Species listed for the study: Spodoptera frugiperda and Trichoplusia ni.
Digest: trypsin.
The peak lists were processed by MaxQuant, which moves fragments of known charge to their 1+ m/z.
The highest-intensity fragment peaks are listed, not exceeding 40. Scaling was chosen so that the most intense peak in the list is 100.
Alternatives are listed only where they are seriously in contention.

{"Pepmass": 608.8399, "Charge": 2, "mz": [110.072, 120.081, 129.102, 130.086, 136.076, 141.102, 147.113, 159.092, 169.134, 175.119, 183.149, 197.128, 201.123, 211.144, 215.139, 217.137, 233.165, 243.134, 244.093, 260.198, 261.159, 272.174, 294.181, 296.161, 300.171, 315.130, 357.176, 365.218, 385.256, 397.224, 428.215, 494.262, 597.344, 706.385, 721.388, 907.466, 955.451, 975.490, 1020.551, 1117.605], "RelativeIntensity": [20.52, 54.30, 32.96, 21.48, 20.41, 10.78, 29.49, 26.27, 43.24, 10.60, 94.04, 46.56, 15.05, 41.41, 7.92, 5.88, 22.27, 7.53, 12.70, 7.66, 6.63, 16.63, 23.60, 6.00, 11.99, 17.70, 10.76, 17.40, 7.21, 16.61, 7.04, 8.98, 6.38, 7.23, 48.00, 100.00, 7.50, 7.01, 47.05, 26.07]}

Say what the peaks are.
* 907.47 = y7
* 183.15 = PL-CO internal
* 120.08 = immonium F
* 721.39 = y6
* 1020.55 = y8
* 197.13 = b2
* 169.13 = a2
* 211.14 = PL internal
* 129.10 = y1-H2O
* 147.11 = y1
* 159.09 = immonium W
* 1117.61 = y9
* 294.18 = y2
* 130.09 = y1-NH3
* 315.13 = NEA internal
* 365.22 = y3
* 272.17 = LW-CO internal
* 397.22 = PLW internal
* 244.09 = NE internal
* 300.17 = LW internal
* 357.18 = LNE internal
* 494.26 = y4
* 706.39 = b6-NH3
* 428.22 = LNEA internal

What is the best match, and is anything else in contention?
VPLWLNEAFK (confidence 99%)

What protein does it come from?
SFRICE_031776 (SFRICE_031776, A0A2H1WF85, Spodoptera frugiperda), residues 174 to 183 (shared; other genes: 2).